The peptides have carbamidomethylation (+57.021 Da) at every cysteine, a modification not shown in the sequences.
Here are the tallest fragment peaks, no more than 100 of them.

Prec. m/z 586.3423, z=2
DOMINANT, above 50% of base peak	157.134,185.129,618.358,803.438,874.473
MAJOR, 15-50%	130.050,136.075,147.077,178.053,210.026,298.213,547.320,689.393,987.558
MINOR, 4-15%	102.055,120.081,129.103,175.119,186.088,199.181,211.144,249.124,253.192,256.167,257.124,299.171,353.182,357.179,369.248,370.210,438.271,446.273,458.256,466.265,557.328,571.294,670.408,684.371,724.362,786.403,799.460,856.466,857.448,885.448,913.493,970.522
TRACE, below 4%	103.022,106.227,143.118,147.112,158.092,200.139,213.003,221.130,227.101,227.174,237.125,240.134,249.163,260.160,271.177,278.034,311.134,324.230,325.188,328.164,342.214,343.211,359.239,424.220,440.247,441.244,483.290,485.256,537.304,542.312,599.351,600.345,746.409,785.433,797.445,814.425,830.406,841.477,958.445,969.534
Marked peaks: 175.119 y1 +R, 359.239 y3 +AL, 446.273 y4 +S, 547.320 y5 +T, 618.358 y6 +A, 689.393 y7 +A, 803.438 y8 +N, 874.473 y9 +A, 987.558 y10 +L, 185.129 b2 +AL, 298.213 b3 +L, 369.248 b4 +A, 483.290 b5 +N, 158.092 y1-17, 271.177 y2-17, 342.214 y3-17, 600.345 y6-18, 785.433 y8-18, 786.403 y8-17, 856.466 y9-18, 857.448 y9-17, 542.312 y11-17^2, 466.265 b5-17, 537.304 b6-17, 157.134 a2, 186.088 int(AN), 199.181 int(LL-28), 227.174 int(LL), 257.124 int(ANA), 299.171 int(LAN), 328.164 int(ANAA), 370.210 int(LANA)
Call: ALLANAATSALR (0.99)
Mods: none
Molecular formula: C50H90N16O16
Mass error: -1.7 ppm
Explained intensity: 68%
Cleavages seen: 9 of 11
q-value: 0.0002
Neutral mass: 1170.670 Da
Residues whose order the peaks leave open: A1-L2, A10-L11

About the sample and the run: Proteins were proteolysed with trypsin. Instrument and fragmentation method: Q Exactive, HCD.